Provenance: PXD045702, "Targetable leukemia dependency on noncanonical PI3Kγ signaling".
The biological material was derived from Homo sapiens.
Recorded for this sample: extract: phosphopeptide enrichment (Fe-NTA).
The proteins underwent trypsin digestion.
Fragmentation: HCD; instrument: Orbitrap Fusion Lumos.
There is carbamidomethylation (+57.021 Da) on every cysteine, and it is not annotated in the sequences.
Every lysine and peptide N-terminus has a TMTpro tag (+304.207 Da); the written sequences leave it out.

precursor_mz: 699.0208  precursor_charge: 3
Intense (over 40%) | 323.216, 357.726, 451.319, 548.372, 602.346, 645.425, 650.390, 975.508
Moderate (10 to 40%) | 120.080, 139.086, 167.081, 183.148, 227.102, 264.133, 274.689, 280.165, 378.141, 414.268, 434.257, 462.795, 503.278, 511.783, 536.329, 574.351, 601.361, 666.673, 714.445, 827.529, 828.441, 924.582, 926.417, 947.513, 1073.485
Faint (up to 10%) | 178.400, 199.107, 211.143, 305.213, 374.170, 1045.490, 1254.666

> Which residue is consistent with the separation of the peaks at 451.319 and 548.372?
The spacing comes out at 97.053. That corresponds to proline (P), residue mass 97.053.

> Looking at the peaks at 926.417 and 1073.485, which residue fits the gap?
The match is phenylalanine (F): gap 147.068, residue mass 147.068.

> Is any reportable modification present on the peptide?
Yes - phosphorylation on S2 and phosphorylation on S9.

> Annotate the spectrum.
120.080 -> immonium F, 183.148 -> internal-PL-CO, 199.107 -> internal-PE-CO, 211.143 -> internal-PL, 227.102 -> internal-PE, 274.689 -> y2²⁺, 305.213 -> whole tag, 323.216 -> y3²⁺, 357.726 -> y4-H3PO4²⁺, 374.170 -> internal-PEF, 378.141 -> internal-PLS(ph), 414.268 -> y5-H3PO4²⁺, 434.257 -> b1, 451.319 -> y1, 462.795 -> y6-H3PO4²⁺, 503.278 -> b2-H3PO4, 511.783 -> y6²⁺, 536.329 -> y7-H3PO4²⁺, 548.372 -> y2, 602.346 -> b3-H3PO4, 645.425 -> y3, 714.445 -> y4-H3PO4, 827.529 -> y5-H3PO4, 828.441 -> b5-H3PO4, 924.582 -> y6-H3PO4, 926.417 -> b5, 975.508 -> b6-H3PO4, 1045.490 -> a6, 1073.485 -> b6

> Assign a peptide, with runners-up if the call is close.
ES(ph)VPEFPLS(ph)PPK (99%)

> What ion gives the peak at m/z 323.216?
The peak at m/z 323.216 is assigned to y3²⁺, which represents the last 3 residues (PPK), charge 2+.

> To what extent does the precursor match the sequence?
The error is +3.3 ppm relative to the theoretical m/z of 699.0185.

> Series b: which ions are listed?
b1, b5 and b6.